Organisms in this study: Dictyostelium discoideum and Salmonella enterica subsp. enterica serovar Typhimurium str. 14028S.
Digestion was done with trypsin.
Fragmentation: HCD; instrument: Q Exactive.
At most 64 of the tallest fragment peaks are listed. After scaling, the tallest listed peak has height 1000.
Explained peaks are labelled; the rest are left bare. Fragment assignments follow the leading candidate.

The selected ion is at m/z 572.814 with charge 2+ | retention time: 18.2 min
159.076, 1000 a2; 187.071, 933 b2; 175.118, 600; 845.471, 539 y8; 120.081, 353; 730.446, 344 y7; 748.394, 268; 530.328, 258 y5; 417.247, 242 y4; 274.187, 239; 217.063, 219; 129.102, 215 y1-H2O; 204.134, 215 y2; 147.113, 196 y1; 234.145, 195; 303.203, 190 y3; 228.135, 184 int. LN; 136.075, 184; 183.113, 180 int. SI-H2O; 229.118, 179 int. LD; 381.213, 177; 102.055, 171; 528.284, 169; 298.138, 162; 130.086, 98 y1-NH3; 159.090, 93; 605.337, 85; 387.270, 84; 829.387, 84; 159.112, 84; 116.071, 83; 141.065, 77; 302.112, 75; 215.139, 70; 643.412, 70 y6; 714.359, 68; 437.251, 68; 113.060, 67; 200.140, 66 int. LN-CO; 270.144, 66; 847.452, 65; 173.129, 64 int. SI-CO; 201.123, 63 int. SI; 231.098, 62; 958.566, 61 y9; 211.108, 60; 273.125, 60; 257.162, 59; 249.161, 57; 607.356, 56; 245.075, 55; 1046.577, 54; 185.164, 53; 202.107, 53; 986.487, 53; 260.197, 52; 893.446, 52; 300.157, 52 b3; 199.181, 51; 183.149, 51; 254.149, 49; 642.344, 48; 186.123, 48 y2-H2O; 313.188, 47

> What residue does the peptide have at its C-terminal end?
K (lysine).

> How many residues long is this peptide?
The peptide has 11 residues.

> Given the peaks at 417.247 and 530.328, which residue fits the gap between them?
It works out to 113.081, which fits leucine or isoleucine (L/I) (residue mass 113.084).

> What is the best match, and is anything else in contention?
DALDSILNVGK - 0.99

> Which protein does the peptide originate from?
Uncharacterized protein (DDB_G0275389, Q553N9, Dictyostelium discoideum), residues 443 to 453.